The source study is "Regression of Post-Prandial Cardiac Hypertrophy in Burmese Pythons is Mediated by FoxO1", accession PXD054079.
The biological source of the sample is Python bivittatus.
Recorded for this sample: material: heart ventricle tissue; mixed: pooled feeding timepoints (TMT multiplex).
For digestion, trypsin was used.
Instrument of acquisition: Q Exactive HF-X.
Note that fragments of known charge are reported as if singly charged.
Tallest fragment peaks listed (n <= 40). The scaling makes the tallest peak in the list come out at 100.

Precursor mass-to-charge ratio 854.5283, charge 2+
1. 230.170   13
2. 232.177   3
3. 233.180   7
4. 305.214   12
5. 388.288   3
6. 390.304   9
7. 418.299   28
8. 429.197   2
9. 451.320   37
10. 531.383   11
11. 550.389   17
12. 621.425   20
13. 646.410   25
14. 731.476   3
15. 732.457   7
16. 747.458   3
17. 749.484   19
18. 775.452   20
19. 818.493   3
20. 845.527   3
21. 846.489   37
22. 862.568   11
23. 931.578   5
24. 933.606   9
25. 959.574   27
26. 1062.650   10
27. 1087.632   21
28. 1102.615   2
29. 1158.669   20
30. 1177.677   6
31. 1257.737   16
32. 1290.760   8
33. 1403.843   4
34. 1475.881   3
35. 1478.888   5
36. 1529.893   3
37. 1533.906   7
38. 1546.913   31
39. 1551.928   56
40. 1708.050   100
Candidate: (tmtpro)-LLDEAIQGLK(tmtpro) [40%]; alternatively (tmtpro)-LLEDAIQGLK(tmtpro) [35%]
The order of two neighbouring residues is in doubt.
Peak labels (first sequence): 451.320 [y1] | 621.425 [y3] | 749.484 [y4] | 862.568 [y5] | 933.606 [y6] | 1062.650 [y7] | 1177.677 [y8] | 1290.760 [y9] | 418.299 [b1] | 531.383 [b2] | 646.410 [b3] | 775.452 [b4] | 846.489 [b5] | 959.574 [b6] | 1087.632 [b7] | 1257.737 [b9] | 731.476 [y4-18] | 732.457 [y4-17] | 390.304 [a1] | 747.458 [a4] | 818.493 [a5] | 931.578 [a6] | 845.527 [precursor-18^2] | 1708.050 [precursor] | 429.197 [internal LDEA] | 305.214 [intact tag]